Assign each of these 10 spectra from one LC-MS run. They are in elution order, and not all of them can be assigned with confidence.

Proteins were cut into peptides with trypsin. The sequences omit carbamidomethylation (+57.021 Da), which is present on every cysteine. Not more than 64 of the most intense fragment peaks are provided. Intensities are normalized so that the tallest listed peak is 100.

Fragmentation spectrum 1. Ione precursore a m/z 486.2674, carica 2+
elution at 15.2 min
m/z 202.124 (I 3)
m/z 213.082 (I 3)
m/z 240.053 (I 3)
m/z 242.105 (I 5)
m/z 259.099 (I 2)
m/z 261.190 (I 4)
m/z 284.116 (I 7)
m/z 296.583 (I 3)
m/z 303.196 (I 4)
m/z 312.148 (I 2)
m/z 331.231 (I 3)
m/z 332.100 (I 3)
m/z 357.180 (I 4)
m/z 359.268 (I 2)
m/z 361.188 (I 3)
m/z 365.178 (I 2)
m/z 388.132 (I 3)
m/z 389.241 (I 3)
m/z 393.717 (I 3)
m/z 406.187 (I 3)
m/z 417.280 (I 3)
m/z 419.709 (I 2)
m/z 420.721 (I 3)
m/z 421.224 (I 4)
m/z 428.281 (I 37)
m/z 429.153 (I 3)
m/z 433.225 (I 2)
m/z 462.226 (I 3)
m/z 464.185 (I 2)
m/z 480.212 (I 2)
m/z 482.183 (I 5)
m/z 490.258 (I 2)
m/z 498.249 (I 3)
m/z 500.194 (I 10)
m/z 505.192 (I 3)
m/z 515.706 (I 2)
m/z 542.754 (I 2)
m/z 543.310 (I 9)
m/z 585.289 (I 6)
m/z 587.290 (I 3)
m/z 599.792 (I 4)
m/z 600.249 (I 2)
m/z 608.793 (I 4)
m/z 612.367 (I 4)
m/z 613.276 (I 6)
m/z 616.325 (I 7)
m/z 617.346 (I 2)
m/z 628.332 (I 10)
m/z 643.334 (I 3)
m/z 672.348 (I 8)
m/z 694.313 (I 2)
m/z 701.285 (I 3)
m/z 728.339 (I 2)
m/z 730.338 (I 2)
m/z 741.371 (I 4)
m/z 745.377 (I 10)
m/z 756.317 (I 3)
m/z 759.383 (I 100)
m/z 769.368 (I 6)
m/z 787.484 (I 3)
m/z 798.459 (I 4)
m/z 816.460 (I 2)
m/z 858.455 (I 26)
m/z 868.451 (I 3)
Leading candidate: LVSEDPAIK
Match confidence: probable, 95%
Other possibilities: n/a
Modifications: none | Calculated monoisotopic mass: 970.5335 Da | Precursor error: -13.6 ppm | Bond coverage: 6 of 8 | Precursor neutral mass: 970.520 Da
Assignments: 331.231 -> y3, 420.721 -> y8-18^2, 428.281 -> y4, 543.310 -> y5, 672.348 -> y6, 741.371 -> y7-18, 759.383 -> y7, 858.455 -> y8

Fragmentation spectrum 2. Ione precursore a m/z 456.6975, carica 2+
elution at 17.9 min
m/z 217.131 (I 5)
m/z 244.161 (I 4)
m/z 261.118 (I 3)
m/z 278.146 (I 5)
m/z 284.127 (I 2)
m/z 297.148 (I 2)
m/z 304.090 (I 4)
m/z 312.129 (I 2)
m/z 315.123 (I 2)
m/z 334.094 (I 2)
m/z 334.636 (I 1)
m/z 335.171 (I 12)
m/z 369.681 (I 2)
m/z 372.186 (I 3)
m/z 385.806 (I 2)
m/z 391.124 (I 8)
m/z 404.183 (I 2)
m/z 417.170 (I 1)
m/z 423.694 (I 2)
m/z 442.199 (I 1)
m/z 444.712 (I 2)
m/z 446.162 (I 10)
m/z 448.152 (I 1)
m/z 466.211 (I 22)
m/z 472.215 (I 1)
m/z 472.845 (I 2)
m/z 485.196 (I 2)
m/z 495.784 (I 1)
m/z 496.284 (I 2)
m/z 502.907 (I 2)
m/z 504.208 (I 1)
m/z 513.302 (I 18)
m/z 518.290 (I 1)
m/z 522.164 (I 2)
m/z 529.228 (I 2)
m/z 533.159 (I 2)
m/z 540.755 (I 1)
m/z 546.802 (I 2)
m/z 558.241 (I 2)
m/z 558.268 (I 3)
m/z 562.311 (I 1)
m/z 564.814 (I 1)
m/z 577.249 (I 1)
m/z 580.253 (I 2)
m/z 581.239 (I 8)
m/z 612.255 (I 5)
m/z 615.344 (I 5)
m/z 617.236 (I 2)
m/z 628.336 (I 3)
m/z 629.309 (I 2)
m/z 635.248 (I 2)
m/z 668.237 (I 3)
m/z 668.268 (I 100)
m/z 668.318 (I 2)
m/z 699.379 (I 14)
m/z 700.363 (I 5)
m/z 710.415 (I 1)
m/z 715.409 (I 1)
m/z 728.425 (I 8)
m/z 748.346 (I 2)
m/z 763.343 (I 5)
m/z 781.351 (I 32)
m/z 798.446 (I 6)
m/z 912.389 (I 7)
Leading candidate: MISDMGMK
Match confidence: secure, 98%
Other possibilities: n/a
Modifications: none | Calculated monoisotopic mass: 911.3915 Da | Precursor error: -12.1 ppm | Bond coverage: 6 of 7 | Precursor neutral mass: 911.380 Da
Assignments: 334.636 -> y6^2, 335.171 -> y3, 391.124 -> int SDMG, 466.211 -> y4, 581.239 -> y5, 617.236 -> b6-18, 635.248 -> b6, 668.268 -> y6, 763.343 -> y7-18, 781.351 -> y7, 912.389 -> p

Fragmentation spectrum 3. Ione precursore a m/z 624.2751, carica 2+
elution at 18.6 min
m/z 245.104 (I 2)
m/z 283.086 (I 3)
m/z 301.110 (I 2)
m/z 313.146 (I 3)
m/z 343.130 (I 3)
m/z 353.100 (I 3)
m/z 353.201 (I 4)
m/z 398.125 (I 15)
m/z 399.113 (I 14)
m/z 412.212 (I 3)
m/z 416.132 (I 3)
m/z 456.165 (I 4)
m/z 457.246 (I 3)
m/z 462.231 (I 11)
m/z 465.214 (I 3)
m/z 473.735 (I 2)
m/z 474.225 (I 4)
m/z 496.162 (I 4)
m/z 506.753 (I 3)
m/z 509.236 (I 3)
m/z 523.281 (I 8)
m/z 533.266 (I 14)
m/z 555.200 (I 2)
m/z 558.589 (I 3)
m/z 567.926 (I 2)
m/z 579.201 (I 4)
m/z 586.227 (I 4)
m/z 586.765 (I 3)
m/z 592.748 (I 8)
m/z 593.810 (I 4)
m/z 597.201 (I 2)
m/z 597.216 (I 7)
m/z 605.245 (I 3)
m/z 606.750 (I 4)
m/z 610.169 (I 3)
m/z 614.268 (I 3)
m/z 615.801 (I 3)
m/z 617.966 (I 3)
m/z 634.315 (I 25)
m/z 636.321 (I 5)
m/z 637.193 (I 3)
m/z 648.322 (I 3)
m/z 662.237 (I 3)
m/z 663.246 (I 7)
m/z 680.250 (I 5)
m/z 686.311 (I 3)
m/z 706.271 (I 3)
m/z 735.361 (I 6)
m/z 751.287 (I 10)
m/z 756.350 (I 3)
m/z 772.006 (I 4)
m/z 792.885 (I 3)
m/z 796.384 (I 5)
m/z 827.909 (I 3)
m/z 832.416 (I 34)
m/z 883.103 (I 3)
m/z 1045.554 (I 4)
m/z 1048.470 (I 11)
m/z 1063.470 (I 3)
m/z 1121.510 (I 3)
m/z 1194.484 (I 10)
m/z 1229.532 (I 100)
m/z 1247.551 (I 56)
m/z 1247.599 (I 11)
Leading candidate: unknown
Precursor neutral mass: 1246.536 Da

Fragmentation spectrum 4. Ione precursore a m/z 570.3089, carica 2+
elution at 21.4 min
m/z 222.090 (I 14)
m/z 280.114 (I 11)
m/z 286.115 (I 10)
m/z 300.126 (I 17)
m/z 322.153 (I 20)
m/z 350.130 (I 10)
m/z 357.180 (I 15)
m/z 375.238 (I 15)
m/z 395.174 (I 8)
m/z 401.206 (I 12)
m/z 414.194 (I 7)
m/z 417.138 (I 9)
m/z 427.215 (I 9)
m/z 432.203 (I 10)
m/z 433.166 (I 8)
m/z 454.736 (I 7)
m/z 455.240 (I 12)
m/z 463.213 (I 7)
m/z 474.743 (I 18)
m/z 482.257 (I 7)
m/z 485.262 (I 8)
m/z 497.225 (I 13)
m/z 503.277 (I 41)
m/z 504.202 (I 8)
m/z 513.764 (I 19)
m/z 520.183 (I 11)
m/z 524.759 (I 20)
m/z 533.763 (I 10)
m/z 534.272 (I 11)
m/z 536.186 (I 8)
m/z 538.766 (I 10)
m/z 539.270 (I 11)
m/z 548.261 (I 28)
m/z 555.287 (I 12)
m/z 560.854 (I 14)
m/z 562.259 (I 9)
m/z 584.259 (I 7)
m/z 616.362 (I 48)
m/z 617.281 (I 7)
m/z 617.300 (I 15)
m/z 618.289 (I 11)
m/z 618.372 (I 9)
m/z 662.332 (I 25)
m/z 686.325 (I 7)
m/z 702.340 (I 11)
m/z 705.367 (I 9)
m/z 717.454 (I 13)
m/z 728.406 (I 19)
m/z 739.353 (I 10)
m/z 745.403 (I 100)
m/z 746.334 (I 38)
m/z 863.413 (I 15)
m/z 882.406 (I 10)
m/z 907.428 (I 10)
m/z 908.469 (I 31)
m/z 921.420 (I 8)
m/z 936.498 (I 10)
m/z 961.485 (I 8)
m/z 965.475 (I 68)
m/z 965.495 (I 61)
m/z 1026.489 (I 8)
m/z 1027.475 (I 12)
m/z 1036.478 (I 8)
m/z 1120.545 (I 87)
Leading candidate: none found
Precursor neutral mass: 1138.603 Da

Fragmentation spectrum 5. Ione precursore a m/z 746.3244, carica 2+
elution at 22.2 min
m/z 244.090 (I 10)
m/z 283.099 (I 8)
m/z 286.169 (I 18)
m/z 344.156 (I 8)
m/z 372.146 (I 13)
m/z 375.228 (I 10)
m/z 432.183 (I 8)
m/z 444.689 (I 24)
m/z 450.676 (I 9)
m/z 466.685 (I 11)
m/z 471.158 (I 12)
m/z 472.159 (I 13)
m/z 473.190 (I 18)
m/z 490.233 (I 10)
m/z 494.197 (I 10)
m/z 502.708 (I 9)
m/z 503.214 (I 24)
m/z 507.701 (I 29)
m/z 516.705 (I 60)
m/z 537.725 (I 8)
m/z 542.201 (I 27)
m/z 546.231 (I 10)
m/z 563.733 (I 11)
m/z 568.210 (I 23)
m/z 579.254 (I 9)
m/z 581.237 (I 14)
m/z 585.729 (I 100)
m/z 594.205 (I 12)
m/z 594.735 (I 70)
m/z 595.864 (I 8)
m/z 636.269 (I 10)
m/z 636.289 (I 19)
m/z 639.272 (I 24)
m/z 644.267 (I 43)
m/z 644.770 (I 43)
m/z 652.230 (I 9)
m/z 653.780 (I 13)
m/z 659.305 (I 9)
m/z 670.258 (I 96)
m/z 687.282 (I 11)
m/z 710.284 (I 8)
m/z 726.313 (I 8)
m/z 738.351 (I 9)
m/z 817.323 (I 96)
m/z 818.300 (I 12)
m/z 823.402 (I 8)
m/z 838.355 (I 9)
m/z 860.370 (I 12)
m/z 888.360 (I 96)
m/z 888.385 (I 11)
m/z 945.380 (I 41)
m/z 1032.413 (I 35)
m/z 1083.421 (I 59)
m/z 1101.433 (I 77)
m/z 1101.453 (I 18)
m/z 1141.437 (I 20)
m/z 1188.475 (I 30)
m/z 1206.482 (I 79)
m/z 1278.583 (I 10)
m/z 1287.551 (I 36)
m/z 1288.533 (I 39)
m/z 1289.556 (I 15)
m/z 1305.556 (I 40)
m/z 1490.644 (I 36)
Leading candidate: unidentified
Precursor neutral mass: 1490.634 Da

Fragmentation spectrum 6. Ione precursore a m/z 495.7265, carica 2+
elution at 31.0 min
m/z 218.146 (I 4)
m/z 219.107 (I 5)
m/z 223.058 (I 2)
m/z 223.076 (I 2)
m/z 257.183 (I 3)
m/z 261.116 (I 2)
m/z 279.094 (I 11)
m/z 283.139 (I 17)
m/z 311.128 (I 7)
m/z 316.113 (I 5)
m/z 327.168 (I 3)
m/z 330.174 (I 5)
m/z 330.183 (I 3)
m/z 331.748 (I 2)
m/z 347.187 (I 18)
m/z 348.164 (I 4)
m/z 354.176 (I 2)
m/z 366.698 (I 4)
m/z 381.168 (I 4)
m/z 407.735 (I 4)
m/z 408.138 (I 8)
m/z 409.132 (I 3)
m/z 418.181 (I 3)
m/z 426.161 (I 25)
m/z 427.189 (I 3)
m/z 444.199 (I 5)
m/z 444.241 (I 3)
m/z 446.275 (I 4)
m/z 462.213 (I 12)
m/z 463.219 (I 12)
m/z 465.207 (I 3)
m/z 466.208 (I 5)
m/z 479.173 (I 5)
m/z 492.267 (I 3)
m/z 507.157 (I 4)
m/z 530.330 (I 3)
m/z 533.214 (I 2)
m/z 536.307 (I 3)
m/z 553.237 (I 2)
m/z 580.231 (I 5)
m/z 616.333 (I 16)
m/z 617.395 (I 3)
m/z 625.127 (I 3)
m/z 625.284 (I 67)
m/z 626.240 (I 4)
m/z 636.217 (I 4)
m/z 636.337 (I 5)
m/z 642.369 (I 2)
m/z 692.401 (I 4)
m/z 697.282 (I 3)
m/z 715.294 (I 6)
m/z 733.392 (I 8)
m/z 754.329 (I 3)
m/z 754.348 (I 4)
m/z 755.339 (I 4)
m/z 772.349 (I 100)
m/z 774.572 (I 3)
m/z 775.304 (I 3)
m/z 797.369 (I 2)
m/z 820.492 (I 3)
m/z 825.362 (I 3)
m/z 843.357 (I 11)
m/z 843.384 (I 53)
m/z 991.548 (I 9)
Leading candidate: FAFYDEAK
Match confidence: secure, 98%
Other possibilities: n/a
Modifications: none | Calculated monoisotopic mass: 989.4494 Da | Precursor error: -11.1 ppm | Bond coverage: 6 of 7 | Precursor neutral mass: 989.438 Da
Assignments: 218.146 -> y2, 219.107 -> b2, 279.094 -> int YD, 316.113 -> int DEA, 347.187 -> y3, 348.164 -> b3-18, 408.138 -> int YDE, 426.161 -> int FYD, 444.199 -> y4-18, 462.213 -> y4, 479.173 -> int YDEA, 625.284 -> y5, 754.348 -> y6-18, 755.339 -> y6-17, 772.349 -> y6, 825.362 -> y7-18, 843.384 -> y7

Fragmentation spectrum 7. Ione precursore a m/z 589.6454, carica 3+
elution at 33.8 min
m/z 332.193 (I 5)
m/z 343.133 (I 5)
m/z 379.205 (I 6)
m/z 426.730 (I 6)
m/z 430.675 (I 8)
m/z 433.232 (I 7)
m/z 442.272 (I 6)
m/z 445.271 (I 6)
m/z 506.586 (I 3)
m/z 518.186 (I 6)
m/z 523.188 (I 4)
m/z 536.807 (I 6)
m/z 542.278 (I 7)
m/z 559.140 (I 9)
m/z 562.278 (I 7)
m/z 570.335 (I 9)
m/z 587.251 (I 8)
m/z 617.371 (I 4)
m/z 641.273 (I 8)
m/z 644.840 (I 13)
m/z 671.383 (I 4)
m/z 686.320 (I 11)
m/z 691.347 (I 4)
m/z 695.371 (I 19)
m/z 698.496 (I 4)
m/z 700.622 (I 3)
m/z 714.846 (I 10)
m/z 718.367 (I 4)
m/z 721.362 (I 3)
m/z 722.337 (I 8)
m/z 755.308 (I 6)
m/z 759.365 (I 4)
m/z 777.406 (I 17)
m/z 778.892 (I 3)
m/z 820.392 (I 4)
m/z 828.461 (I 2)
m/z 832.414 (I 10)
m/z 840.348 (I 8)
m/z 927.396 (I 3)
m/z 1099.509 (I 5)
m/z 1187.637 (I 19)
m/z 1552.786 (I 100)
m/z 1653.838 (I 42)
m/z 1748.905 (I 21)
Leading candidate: LTYTTDTRPTESILR
Match confidence: probable, 95%
Other possibilities: n/a
Modifications: none | Calculated monoisotopic mass: 1765.9210 Da | Precursor error: -3.8 ppm | Bond coverage: 7 of 14 | Precursor neutral mass: 1765.914 Da
Assignments: 536.807 -> y9^2, 562.278 -> b5-18, 617.371 -> y5, 644.840 -> y11^2, 695.371 -> y12^2, 1187.637 -> y10, 1552.786 -> y13, 1653.838 -> y14
Probably mixed in: TFHSGGVAGGDITQGLPR (3+), giving 442.272 -> y4, 570.335 -> y5, 587.251 -> b6, 671.383 -> y6, 686.320 -> b7, 1099.509 -> b12

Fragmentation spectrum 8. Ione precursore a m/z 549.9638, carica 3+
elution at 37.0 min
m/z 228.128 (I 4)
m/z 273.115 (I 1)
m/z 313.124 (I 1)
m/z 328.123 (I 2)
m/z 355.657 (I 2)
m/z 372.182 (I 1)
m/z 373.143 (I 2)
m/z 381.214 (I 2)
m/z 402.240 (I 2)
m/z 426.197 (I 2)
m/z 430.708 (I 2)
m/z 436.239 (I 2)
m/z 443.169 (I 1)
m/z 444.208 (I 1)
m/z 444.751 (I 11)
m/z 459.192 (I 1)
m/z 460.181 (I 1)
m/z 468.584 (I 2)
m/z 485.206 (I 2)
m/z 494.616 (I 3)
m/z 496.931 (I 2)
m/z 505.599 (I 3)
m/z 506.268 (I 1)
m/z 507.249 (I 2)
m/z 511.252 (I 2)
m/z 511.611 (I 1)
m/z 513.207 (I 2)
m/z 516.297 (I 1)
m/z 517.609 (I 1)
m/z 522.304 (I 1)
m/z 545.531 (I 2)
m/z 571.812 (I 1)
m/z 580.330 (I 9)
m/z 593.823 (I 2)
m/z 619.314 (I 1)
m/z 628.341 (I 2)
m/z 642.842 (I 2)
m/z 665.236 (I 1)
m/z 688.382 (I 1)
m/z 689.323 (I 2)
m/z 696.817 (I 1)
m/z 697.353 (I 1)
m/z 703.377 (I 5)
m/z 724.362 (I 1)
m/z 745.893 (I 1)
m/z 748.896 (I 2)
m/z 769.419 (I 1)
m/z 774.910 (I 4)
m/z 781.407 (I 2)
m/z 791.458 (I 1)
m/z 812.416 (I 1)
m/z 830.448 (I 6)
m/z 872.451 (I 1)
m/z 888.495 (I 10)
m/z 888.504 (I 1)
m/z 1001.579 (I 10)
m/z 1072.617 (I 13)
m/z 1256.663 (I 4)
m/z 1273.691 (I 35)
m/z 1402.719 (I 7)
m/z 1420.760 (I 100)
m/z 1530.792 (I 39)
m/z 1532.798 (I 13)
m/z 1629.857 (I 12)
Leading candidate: no confident match
Precursor neutral mass: 1646.870 Da

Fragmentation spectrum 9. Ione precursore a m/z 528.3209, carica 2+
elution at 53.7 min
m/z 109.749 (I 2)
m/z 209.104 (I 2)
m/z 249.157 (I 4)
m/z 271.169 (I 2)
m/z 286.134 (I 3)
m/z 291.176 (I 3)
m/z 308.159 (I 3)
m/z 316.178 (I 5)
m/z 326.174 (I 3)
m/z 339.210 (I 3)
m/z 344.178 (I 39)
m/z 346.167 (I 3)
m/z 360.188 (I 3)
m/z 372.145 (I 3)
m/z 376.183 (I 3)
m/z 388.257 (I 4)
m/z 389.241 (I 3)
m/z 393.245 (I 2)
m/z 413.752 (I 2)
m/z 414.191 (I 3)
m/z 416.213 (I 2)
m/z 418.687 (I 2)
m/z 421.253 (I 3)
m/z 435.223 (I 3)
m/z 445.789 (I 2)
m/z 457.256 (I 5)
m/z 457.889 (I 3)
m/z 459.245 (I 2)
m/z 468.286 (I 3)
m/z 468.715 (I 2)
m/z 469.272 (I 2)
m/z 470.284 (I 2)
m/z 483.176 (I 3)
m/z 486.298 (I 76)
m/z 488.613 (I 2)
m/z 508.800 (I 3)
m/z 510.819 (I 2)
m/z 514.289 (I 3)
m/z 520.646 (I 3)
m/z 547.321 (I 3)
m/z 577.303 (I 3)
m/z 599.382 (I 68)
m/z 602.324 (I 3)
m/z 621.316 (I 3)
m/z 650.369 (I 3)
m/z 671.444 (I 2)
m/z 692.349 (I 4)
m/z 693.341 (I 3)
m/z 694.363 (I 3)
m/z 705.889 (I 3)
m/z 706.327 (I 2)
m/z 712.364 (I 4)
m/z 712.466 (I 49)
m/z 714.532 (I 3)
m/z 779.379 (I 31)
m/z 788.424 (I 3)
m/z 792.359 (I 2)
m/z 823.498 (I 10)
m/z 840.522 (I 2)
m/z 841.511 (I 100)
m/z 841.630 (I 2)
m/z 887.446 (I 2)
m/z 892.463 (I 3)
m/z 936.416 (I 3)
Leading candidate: TIEILPTIR
Match confidence: probable, 90%
Other possibilities: n/a
Modifications: none | Calculated monoisotopic mass: 1054.6386 Da | Precursor error: -10.8 ppm | Bond coverage: 5 of 8 | Precursor neutral mass: 1054.627 Da
Assignments: 271.169 -> y2-17, 344.178 -> b3, 389.241 -> y3, 421.253 -> y7^2, 457.256 -> b4, 468.286 -> y4-18, 469.272 -> y4-17, 486.298 -> y4, 599.382 -> y5, 712.466 -> y6, 823.498 -> y7-18, 841.511 -> y7

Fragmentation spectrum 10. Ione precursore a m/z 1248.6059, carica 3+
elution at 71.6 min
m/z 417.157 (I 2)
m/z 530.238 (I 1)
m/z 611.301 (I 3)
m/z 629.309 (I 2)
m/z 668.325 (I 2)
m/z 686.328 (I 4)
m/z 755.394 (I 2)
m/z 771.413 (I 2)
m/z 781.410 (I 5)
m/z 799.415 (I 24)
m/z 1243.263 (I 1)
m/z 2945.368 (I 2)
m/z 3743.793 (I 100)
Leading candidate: LADETVGIPADTTNTEWPAMVECAKPVIEQSTNR
Match confidence: uncertain, 60%
Other possibilities: something unlisted - uncertain, 40%
Precursor neutral mass: 3742.796 Da
Assignments: 417.157 -> int ADET, 530.238 -> b5, 611.301 -> b6-18, 629.309 -> b6, 668.325 -> b7-18, 686.328 -> b7, 771.413 -> a8, 781.410 -> b8-18, 799.415 -> b8, 2945.368 -> y26